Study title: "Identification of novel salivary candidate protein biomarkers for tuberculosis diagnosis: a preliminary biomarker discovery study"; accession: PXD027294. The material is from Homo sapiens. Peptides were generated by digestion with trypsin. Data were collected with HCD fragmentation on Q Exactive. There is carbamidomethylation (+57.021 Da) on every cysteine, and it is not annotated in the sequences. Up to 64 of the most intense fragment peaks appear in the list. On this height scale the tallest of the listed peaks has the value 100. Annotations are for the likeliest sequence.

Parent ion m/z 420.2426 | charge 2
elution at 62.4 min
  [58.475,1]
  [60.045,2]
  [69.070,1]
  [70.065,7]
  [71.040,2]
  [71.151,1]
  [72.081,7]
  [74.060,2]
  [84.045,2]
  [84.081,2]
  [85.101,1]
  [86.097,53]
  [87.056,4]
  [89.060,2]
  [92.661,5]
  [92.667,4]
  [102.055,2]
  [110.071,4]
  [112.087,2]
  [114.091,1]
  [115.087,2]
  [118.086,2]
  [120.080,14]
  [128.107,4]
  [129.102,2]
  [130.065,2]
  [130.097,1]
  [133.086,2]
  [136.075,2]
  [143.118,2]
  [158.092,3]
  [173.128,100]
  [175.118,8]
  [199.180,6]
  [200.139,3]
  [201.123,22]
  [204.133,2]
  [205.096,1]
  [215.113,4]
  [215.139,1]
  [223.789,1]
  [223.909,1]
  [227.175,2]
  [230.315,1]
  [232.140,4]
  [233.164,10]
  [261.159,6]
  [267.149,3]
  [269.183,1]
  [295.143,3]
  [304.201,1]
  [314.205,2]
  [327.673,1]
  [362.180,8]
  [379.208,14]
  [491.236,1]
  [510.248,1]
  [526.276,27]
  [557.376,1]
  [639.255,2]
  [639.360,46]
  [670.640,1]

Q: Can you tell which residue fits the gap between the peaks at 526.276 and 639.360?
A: A residue mass of 113.084, that of leucine or isoleucine (L/I), matches the observed gap of 113.084.

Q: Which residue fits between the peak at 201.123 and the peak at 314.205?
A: A residue mass of 113.084, that of leucine or isoleucine (L/I), matches the observed gap of 113.082.

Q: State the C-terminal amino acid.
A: Residue: arginine (R).

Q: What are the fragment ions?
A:
60.05	a1
86.10	Imm-L/I
112.09	Imm-R-NH3
120.08	Imm-F
158.09	y1-NH3
173.13	a2
175.12	y1
199.18	int(IL-CO)
201.12	b2
205.10	int(FG)
215.11	y2-NH3
227.18	int(IL)
232.14	y2
233.16	int(LF-CO)
261.16	int(LF)
267.15	int(FF-CO)
295.14	int(FF)
314.21	b3
362.18	y3-NH3
379.21	y3
526.28	y4
639.36	y5

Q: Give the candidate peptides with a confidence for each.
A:
1) SILFFGR (high, 95%)

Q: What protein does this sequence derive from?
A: Serpin B13 (SERPINB13, Q9UIV8), residues 381 to 387.

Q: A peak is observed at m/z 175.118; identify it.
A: m/z 175.118: y1, the last residue (R), charge 1+.

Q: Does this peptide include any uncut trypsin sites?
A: Zero.

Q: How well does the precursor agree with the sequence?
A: The calculated m/z comes out at 420.2423, for an error of +0.6 ppm.